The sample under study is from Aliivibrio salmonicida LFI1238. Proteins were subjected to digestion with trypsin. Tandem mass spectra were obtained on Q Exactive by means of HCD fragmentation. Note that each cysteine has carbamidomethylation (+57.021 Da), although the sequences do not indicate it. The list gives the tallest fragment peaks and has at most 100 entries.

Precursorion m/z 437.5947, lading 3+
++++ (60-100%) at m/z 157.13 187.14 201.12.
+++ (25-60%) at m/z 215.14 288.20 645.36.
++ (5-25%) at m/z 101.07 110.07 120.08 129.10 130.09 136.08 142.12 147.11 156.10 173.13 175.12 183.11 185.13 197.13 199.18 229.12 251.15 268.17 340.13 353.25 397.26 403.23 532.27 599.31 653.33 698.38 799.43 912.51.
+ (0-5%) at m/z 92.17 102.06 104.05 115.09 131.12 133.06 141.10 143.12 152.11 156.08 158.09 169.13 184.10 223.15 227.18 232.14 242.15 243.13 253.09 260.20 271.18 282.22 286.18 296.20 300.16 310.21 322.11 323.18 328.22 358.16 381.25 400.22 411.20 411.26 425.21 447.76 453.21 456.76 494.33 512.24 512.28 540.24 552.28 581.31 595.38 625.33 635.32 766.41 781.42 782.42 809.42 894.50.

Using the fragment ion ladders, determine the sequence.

The precursor m/z of 437.5947 at charge 3+ translates to a neutral mass of 1309.762 Da.

From a start of water plus a proton (19.018), the y ions read from the C-terminal end:
y1 147.11: +128.09 = K
y2 260.20: +113.09 = L/I
y3 397.26: +137.06 = H
y4 512.28: +115.02 = D
y5 599.31: +87.03 = S
y6 698.38: +99.07 = V
y7 799.43: +101.05 = T
y8 912.51: +113.08 = L/I
Subtracting the last y ion from MH+: 398.26 = a gap, not read here

The b ladder begins at 1.007 (a proton) and is read from the N-terminus:
b2 185.13: +184.12 = a mass that would fit A + L/I
b3 286.18: +101.05 = T

Across the two ladders, b 286.18 to the complement of y 912.51: 113.09 = L/I

That gives [gap 184.12]TLLTVSDHLK; these steps do not settle the rest. L is written for L/I.

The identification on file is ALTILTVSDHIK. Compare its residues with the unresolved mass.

The gap of 184.12 is AL, calculated 184.121.
The whole peptide comes to 1309.761 Da, against 1309.762 measured.

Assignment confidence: firm, 99%
Assigned peaks: Imm-H 110.07, y1-H2O 129.10, y1-NH3 130.09, y1 147.11, a2 157.13, b2 185.13, y2 260.20, b3-H2O 268.17, b3 286.18, y5^2+ 300.16, internal LTI-H2O 310.21, internal SDH-H2O 322.11, internal LTI 328.22, internal SDH 340.13, b4-H2O 381.25, y3 397.26, y7^2+ 400.22, y8-H2O^2+ 447.76, internal SDHI 453.21, y8^2+ 456.76, b5-H2O 494.33, y4 512.28, y5-H2O 581.31, b6-H2O 595.38, y5 599.31, y6 698.38, y7-H2O 781.42, y7 799.43, y8-H2O 894.50, y8 912.51